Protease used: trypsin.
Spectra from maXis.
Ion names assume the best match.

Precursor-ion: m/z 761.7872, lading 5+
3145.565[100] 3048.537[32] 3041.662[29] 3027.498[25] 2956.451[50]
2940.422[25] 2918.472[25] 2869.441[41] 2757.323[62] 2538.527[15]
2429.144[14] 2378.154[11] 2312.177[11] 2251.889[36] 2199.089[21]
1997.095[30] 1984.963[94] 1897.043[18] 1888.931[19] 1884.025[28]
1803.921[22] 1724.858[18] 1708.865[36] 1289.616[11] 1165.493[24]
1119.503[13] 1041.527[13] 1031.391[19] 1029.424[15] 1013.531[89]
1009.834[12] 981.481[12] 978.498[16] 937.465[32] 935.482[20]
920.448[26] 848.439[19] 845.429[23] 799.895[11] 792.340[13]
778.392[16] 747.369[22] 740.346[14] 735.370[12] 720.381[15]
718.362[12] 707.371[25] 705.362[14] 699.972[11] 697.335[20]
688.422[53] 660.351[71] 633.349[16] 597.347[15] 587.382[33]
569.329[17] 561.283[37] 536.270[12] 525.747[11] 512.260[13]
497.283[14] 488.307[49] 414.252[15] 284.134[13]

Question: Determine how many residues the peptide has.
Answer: 31 amino acid residues.

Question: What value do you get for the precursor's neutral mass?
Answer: Using (m/z − 1.00728) × 5, the mass is 3803.900 Da.

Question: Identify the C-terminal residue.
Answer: Lysine, written K.

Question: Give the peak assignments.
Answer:
y4: 488.307
y5 +V: 587.382
y6 +T: 688.422
y7 +C[Carbamidomethyl]: 848.439
y8 +S: 935.482
y14: 1724.858
y16 +PY: 1984.963
y18 +TI: 2199.089
y19 +L: 2312.177
y25: 3048.537
y26 +P: 3145.565
b3 +KWV: 414.252
b4 +M[Oxidation]: 561.283
b5 +V: 660.351
b12++: 747.369
b13+++ +L: 536.270
b22: 2757.323
y11-NH3: 1289.616
b4-CH4SO: 497.283
b14-H2O++: 845.429
b15-NH3: 1803.921
b24-NH3: 2940.422

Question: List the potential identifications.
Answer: KWVM[Oxidation]VPMMSLHHLTIPYFRDEELSC[Carbamidomethyl]TVVELK - firm, 99%

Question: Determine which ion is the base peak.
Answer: Ion: y26. m/z: 3145.565. Corresponds to the last 26 residues (PMMSLHHLTIPYFRDEELSCTVVELK), charge 1+.